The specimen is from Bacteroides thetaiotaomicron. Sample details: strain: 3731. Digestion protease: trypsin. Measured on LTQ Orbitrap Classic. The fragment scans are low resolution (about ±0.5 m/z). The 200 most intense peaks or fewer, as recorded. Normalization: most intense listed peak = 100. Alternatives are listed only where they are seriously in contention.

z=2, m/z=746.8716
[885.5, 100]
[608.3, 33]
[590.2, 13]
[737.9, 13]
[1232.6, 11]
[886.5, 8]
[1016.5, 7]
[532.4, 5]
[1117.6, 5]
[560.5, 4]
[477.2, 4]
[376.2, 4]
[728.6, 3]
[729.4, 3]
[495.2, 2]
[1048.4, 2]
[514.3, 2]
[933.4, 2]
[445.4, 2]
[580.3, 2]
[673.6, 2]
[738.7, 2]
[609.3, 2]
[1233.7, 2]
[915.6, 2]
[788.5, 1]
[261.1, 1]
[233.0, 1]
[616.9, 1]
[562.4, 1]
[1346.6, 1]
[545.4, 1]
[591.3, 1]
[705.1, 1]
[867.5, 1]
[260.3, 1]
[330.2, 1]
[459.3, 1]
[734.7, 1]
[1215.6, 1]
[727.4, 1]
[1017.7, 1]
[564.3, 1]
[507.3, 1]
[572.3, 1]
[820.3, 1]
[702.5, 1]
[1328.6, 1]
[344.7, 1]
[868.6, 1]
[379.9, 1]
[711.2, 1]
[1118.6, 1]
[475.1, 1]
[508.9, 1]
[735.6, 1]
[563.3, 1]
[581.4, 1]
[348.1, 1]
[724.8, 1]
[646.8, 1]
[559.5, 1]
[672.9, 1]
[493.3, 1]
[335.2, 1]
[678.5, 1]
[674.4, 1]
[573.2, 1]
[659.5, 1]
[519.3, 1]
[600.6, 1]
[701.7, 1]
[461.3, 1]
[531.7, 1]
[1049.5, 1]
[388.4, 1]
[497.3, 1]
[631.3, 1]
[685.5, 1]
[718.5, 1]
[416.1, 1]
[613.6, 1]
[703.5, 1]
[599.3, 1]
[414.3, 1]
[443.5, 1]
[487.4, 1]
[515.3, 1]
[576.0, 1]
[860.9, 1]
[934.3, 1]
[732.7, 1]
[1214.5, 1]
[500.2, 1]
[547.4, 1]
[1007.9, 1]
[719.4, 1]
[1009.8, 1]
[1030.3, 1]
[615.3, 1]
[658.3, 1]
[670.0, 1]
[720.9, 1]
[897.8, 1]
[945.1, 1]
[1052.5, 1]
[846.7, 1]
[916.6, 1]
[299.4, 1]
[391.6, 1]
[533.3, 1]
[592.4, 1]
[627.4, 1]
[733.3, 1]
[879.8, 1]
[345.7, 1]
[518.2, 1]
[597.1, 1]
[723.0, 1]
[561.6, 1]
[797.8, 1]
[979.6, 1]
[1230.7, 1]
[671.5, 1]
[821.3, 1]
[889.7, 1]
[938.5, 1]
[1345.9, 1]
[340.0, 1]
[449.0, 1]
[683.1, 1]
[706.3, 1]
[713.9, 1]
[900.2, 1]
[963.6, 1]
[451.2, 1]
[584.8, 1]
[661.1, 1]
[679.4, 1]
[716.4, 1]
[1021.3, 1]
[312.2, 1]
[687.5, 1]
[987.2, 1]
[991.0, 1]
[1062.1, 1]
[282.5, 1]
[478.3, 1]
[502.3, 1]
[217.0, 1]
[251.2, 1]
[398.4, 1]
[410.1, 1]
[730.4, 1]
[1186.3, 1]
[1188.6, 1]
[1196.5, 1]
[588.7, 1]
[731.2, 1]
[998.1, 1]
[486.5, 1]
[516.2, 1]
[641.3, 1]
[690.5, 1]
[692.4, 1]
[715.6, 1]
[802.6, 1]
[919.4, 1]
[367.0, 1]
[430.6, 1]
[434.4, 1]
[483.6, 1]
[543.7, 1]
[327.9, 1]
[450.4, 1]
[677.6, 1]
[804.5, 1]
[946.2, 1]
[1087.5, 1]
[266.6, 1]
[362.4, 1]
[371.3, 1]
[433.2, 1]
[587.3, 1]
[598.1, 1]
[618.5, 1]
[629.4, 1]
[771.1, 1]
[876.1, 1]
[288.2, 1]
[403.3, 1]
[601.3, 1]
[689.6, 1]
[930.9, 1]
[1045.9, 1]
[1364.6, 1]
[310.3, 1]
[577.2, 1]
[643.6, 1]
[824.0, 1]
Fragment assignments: 560.5 y(5), 885.5 y(8), 1016.5 y(9), 1117.6 y(10), 1232.6 y(11), 376.2 b(3), 477.2 b(4), 608.3 b(5), 590.2 b(5)-H2O, 737.9 prec-H2O++, 478.3 b(4) isotope, 561.6 y(5) isotope, 591.3 b(5)-H2O isotope, 609.3 b(5) isotope, 886.5 y(8) isotope, 1017.7 y(9) isotope, 1118.6 y(10) isotope, 1233.7 y(11) isotope
Ranking:
1. FLDTMPDIDGQLK (0.99)
Mods: none; Calculated monoisotopic mass: 1491.7279 Da; Cleavages seen: 5 of 12; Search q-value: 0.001; Observed mass: 1491.729 Da